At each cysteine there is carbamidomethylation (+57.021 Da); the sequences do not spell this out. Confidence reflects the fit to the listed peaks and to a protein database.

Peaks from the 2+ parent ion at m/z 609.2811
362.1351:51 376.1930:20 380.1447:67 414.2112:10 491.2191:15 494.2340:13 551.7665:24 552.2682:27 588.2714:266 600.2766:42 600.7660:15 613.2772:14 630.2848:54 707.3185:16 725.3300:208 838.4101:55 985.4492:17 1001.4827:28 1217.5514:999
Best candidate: DTYIHPDNSR
Confidence: near certain, 99%
Molecular formula: C51H76N16O19
Mass error: +0.3 ppm
Bond coverage: 7 of 9
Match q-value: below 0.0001
Observed mass: 1216.548 Da
Assigned peaks:
| m/z | ion |
|---|---|
| 362.1351 | b3-H2O |
| 376.1930 | y3 |
| 380.1447 | b3 |
| 414.2112 | internal-YIH |
| 491.2191 | y4 |
| 551.7665 | y9++ |
| 552.2682 | y9++ isotope |
| 588.2714 | y5 |
| 600.2766 | parent-H2O++ |
| 600.7660 | parent-NH3++ |
| 630.2848 | b5 |
| 707.3185 | y6-H2O |
| 725.3300 | y6 |
| 838.4101 | y7 |
| 1001.4827 | y8 |
| 1217.5514 | parent |

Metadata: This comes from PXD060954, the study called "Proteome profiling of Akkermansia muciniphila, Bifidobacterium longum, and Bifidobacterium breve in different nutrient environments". The material is from Akkermansia muciniphila ATCC BAA-835. Sample details: strain: ATCC BAA-835; treatment: monoculture; medium: BHI base medium; material: cell pellet; time: 24 h. Cleavage enzyme: trypsin. The spectra were recorded on timsTOF Pro.